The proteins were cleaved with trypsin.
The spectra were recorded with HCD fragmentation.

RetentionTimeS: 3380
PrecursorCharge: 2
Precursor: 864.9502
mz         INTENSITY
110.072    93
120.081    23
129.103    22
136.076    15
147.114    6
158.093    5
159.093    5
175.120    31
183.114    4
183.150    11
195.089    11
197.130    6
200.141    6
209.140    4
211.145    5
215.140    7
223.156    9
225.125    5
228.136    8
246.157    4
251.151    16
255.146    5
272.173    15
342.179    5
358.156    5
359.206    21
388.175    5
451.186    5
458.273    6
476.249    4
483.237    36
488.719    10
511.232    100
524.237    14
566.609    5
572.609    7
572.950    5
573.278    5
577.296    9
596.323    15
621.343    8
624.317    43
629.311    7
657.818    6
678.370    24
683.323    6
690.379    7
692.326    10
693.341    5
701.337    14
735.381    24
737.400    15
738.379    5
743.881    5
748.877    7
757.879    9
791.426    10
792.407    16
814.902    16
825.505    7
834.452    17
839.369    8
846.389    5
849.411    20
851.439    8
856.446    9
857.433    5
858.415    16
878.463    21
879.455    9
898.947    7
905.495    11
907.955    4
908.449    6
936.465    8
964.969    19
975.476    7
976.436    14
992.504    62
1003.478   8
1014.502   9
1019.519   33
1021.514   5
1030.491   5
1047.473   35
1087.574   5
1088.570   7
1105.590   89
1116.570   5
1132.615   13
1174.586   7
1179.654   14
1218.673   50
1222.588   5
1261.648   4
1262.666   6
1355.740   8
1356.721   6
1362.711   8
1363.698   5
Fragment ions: y1 +R (175.120); y4 +ATE (476.249); y5 +T (577.296); y6 +L (690.379); y7 +T (791.426); y8 +S (878.463); y9 +N (992.504); y10 +L (1105.590); y11 +L (1218.673); y12 +H (1355.740); y12++ (678.370); b4 (511.232); b5 +L (624.317); b6 +L (737.400); b7 +N (851.439); y1-NH3 (158.093); y9-NH3 (975.476); y10-H2O (1087.574); y10-NH3 (1088.570); b9-H2O (1021.514); a4 (483.237); a5 (596.323); precursor-NH3++ (856.446); int. TL-H2O (197.130); int. LN-CO (200.141); int. TL (215.140); int. HL-CO (223.156); int. LN (228.136); int. HL (251.151); imm(H) (110.072); imm(Y) (136.076)
Sequence: [-17.0265]-QYVHLLNSTLTATER (0.99)
Modifications: cyclisation to pyroglutamate on the N-terminus
Elemental formula: C76H121N21O25
Mass error: +0.9 ppm
Explained intensity: 52%
Backbone bonds with an ion: 10 of 14
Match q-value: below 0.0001
Observed mass: 1727.886 Da
Residues whose order the peaks leave open: Q1-V3, A12-E14
Likely also present: RSAEYMTHAPLGSLNSVGGVATEINAVNYVSPR, 4+, precursor 865.94. Ions: y2 (272.173); y3 (359.206); y4 (458.273); y6 (735.381); y7 (834.452); b7 (839.369); b8 (976.436); b9 (1047.473); y10 (1132.615); y12 (1362.711)